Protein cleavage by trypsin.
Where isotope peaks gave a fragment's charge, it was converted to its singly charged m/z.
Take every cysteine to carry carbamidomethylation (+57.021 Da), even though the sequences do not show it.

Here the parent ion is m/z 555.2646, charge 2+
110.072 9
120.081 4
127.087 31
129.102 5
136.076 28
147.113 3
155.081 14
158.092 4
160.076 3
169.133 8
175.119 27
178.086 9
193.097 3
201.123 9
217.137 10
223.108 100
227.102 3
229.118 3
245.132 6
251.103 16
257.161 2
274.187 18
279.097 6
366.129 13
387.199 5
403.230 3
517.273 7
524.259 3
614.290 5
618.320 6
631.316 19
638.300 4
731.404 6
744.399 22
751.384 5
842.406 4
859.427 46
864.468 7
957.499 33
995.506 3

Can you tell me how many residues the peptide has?
Peptide length = 9 residues.

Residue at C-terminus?
Residue: arginine (R).

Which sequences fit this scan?
SYDLNNEVR, probability 99%

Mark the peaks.
y1 175.119, y2 274.187, y3 403.230, y4 517.273, y5 631.316, y6 744.399, y7 859.427, b2 251.103, b3 366.129, y1-NH3 158.092, y2-NH3 257.161, y5-NH3 614.290, y7-NH3 842.406, a2 223.108, int. DL-CO 201.123, int. DL 229.118, int. YD 279.097, imm. Y 136.076

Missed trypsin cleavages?
Count: 0.

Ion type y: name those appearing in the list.
y1, y2, y3, y4, y5, y6 and y7.

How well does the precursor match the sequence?
The m/z calculates to 555.2647, so the error is -0.2 ppm.